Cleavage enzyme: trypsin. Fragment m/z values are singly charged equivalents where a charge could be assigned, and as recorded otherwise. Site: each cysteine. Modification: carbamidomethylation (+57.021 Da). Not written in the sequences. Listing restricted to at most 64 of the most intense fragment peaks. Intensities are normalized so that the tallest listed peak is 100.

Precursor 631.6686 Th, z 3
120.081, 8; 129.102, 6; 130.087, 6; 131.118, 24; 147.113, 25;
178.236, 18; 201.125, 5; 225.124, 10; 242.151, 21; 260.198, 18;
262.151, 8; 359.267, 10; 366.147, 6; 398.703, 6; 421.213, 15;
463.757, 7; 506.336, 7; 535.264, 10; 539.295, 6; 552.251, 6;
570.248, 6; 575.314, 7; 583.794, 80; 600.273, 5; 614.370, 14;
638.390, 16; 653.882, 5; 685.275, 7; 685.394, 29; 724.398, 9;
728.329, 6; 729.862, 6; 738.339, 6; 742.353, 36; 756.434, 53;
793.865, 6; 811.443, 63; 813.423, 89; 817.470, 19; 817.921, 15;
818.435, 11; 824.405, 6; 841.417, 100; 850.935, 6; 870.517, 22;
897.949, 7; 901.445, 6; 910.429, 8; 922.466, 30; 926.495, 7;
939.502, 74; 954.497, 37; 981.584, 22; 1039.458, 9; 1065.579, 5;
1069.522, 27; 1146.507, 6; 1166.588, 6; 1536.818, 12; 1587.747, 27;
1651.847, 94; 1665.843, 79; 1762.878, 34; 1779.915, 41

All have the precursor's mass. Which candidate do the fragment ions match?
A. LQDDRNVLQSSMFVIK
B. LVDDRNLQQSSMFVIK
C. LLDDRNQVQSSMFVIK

Result: A, LQDDRNVLQSSMFVIK. Matched b and y fragment ions: 14 for A, 9 for B and 9 for C.

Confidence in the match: 99%
Ion assignments: 147.113 y1 | 260.198 y2 | 359.267 y3 | 506.336 y4 | 811.443 y7 | 939.502 y8 | 1536.818 y13 | 1651.847 y14 | 1779.915 y15 | 242.151 b2 | 742.353 b6 | 841.417 b7 | 421.213 b7^2 | 954.497 b8 | 129.102 y1-18 | 130.087 y1-17 | 922.466 y8-17 | 817.921 y14-17^2 | 1762.878 y15-17 | 225.124 b2-17 | 813.423 a7 | 366.147 SMF internal | 120.081 imm F